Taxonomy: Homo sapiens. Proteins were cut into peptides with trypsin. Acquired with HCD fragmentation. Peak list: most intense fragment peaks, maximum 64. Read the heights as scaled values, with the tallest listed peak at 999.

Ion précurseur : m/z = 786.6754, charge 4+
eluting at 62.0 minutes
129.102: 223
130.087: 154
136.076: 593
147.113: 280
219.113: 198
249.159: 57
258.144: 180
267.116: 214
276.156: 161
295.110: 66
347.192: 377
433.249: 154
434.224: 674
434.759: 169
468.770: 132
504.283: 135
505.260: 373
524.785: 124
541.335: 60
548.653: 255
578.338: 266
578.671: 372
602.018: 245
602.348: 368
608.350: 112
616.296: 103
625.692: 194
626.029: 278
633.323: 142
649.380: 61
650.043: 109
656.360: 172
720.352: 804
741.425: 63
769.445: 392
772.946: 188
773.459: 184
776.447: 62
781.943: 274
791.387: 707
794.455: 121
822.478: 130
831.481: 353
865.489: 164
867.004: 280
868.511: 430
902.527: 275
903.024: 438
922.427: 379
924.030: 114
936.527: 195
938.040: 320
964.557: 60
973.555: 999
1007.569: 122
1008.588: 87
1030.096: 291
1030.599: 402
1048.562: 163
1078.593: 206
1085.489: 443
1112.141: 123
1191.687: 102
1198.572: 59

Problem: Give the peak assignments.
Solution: y1 147.113; y2 276.156; y3 347.192; y4 434.224; y5 505.260; y6 633.323; y7 720.352; y8 791.387; y9 922.427; y10 1085.489; y11 1198.572; b5 541.335; b6 656.360; b7 769.445; b8 868.511; b8^2 434.759; b15^2 781.943; b16^2 831.481; b17^2 867.004; b17^3 578.338; b18^2 902.527; b18^3 602.018; b19^2 938.040; b19^3 625.692; b20^2 973.555; b20^3 649.380; b21^2 1030.096; b22^3 741.425; y1-H2O 129.102; y1-NH3 130.087; y2-H2O 258.144; y6-NH3 616.296; b15-H2O^2 772.946; b16-H2O^2 822.478; b20-H2O^2 964.557; parent^3 1048.562; YM-CO internal 267.116; YM internal 295.110; PGRSPI internal 608.350; Y immonium 136.076; b17^3 13C 578.671; b18^3 13C 602.348; b19^3 13C 626.029; b18^2 13C 903.024; b21^2 13C 1030.599

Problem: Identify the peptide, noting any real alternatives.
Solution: KAVELDLVPGRSPISVAAAAIYMASQASAEK
Confidence: high, 99%
Other contenders: none found

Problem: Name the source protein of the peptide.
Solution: Transcription initiation factor IIB (GTF2B, Q00403), residues 238 to 268.